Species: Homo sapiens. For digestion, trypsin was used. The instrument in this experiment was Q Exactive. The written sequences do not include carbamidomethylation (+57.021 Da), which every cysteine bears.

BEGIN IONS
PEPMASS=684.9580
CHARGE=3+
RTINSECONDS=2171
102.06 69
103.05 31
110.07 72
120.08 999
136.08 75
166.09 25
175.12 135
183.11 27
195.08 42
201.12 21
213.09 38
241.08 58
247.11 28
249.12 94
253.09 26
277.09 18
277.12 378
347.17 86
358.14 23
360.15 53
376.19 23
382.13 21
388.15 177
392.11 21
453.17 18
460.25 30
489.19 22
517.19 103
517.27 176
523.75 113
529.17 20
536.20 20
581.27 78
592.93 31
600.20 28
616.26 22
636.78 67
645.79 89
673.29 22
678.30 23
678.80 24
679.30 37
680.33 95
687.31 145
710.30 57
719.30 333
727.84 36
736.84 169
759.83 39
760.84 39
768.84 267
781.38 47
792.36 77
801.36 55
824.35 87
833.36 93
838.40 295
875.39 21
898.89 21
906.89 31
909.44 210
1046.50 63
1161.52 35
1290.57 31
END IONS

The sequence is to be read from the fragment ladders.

With a charge of 3+, the precursor at m/z 684.9580 amounts to 2051.852 Da as a neutral molecule.

The y series is read from the C-terminus and starts from water plus a proton (19.018):
y1 175.12: +156.10 = R
y3 347.17: +172.05 = a gap, perhaps D + G
y4 460.25: +113.08 = L/I
y5 517.27: +57.02 = G
y6 680.33: +163.06 = Y
y7 781.38: +101.05 = T
y8 838.40: +57.02 = G
y9 909.44: +71.04 = A
y10 1046.50: +137.06 = H
y11 1161.52: +115.02 = D
y12 1290.57: +129.05 = E
Last y ion to whole peptide (MH+): 762.29 = a gap (residues unknown)

For the b series, read from the N-terminus and start from a proton (1.007):
b 241.08: +240.07 = a gap (residues unknown)
b 388.15: +147.07 = F
b 517.19: +129.04 = E
b 616.26: +99.07 = V

Across the two ladders, b 616.26 to the complement of y 1290.57: 147.04 = M(+15.99)

Reading, N- to C-terminus: {240.07}FEVM(ox)EDHAGTYGL{172.05}R (unresolved stretches are given as masses). Leu and Ile weigh the same, so both are written L.

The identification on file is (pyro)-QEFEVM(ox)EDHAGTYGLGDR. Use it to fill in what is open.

(pyro)-QE accounts for the 240.07 gap (calc. 240.075).
GD accounts for the 172.05 gap (calc. 172.048).
Peptide mass: 2051.853 Da (calculated).

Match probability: 99%
Fragment ions: 102.06 (immonium E) | 110.07 (immonium H) | 120.08 (immonium F) | 136.08 (immonium Y) | 175.12 (y(1)) | 213.09 (a(2)) | 241.08 (b(2)) | 247.11 (internal VM(ox)) | 249.12 (internal EF-28) | 253.09 (internal DH) | 277.09 (internal M(ox)E) | 277.12 (internal EF) | 347.17 (y(3)) | 360.15 (a(3)) | 382.13 (internal EDH) | 388.15 (b(3)) | 392.11 (internal M(ox)ED) | 453.17 (internal EDHA) | 460.25 (y(4)) | 517.19 (b(4)) | 517.27 (y(5)) | 523.75 (y(10)^2) | 529.17 (internal M(ox)EDH) | 581.27 (y(11)^2) | 616.26 (b(5)) | 636.78 (y(12)-18^2) | 645.79 (y(12)^2) | 680.33 (y(6)) | 687.31 (y(13)-64^2) | 710.30 (y(13)-18^2) | 719.30 (y(13)^2) | 736.84 (y(14)-64^2) | 759.83 (y(14)-18^2) | 768.84 (y(14)^2) | 781.38 (y(7)) | 801.36 (y(15)-64^2) | 824.35 (y(15)-18^2) | 833.36 (y(15)^2) | 838.40 (y(8)) | 906.89 (y(16)^2) | 909.44 (y(9)) | 1046.50 (y(10)) | 1161.52 (y(11)) | 1290.57 (y(12))